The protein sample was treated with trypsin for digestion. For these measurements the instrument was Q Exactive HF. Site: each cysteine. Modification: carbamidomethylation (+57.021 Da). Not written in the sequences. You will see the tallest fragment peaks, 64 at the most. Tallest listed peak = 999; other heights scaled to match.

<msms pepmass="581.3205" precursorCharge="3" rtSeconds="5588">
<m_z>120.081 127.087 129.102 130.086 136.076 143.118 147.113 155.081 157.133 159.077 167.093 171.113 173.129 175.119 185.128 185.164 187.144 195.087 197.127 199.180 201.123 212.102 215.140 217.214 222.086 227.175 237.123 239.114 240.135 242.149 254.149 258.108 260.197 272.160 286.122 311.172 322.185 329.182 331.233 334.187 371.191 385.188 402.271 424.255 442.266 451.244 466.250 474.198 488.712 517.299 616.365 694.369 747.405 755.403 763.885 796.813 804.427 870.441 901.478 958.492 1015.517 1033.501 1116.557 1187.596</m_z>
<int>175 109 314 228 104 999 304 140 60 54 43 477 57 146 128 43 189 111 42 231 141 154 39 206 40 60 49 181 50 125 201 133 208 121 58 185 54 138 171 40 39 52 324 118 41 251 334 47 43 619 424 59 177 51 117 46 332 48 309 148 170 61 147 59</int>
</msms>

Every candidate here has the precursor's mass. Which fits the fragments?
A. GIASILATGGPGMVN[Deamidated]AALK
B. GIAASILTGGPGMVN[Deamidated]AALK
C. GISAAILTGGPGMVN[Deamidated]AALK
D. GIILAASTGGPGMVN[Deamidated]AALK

Selected: A, GIASILATGGPGMVN[Deamidated]AALK. b and y ions matched: 18 for A, 15 for B, 15 for C and 14 for D.

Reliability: almost certain
Identified fragments: 143.118 (a2), 517.299 (y5), 171.113 (b2), 616.365 (y6), 804.427 (y8), 402.271 (y4), 129.102 (y1-H2O), 901.478 (y9), 147.113 (y1), 451.244 (y9^2+), 199.180 (internal IL-CO), 130.086 (y1-NH3), 260.197 (y2), 254.149 (internal IAS-H2O), 311.172 (b4-H2O), 747.405 (y7), 331.233 (y3), 1015.517 (y11), 212.102 (internal GGP), 958.492 (y10), 1116.557 (y12), 201.123 (internal SI), 155.081 (internal GP), 329.182 (b4), 258.108 (internal N[Deamidated]AA), 185.128 (internal IA), 242.149 (b3), 272.160 (internal IAS), 424.255 (b5-H2O), 127.087 (internal GP-CO), 157.133 (internal IA-CO), 227.175 (internal IL), 1187.596 (y13), 286.122 (internal PGM), 173.129 (internal SI-CO), 159.077 (internal AS), 385.188 (internal PGMV), 442.266 (b5), 371.191 (internal N[Deamidated]AAL)